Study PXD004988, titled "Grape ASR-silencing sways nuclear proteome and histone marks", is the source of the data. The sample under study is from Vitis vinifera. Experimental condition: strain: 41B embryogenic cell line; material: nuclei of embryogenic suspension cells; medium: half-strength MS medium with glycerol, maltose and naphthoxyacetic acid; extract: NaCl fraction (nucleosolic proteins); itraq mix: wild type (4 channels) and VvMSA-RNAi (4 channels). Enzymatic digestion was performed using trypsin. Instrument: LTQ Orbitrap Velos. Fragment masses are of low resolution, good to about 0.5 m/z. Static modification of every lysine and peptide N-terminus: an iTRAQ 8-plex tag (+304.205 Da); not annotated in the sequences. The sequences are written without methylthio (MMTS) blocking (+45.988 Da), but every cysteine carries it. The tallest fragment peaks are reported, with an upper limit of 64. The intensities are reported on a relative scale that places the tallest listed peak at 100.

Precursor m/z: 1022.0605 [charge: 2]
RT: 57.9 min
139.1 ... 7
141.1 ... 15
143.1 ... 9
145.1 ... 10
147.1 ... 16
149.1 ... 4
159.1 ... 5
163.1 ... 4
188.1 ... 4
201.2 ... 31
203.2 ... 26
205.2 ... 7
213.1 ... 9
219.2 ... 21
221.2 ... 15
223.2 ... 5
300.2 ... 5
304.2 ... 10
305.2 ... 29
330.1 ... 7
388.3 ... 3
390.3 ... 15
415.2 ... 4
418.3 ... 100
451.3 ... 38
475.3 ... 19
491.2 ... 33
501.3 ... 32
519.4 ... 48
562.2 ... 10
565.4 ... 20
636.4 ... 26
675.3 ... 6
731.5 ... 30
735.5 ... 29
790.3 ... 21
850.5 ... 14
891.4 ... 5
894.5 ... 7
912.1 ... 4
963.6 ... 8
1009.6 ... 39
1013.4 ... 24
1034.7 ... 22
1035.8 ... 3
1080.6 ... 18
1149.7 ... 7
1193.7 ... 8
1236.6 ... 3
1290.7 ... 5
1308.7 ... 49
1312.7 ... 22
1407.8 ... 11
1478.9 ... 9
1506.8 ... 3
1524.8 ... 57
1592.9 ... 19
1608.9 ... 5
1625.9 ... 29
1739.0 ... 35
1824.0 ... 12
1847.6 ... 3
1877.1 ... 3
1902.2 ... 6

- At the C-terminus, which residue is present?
  It is lysine (K).

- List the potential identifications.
    LTPDYDALDVANK (confidence 99%)

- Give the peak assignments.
  a1 at 390.3, b1 at 418.3, y1 at 451.3, a2 at 491.2, b2-H2O at 501.3, b2 at 519.4, y2 at 565.4, y3 at 636.4, b4 at 731.5, y4 at 735.5, y5 at 850.5, b5 at 894.5, y6 at 963.6, b6 at 1009.6, y7 at 1034.7, y7 iso1 at 1035.8, b7 at 1080.6, y8 at 1149.7, b8 at 1193.7, b9-H2O at 1290.7, b9 at 1308.7, y9 at 1312.7, b10 at 1407.8, b11 at 1478.9, y11-H2O at 1506.8, y11 at 1524.8, b12 at 1592.9, y12-NH3 at 1608.9, y12 at 1625.9

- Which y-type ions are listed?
  y1, y2, y3, y4, y5, y6, y7, y8, y9, y11 and y12.

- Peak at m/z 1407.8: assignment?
  m/z 1407.8 is identified as b10, representing the first 10 residues (LTPDYDALDV), charge 1+.

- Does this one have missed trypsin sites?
  Zero.

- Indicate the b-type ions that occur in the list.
  b1, b2, b4, b5, b6, b7, b8, b9, b10, b11 and b12.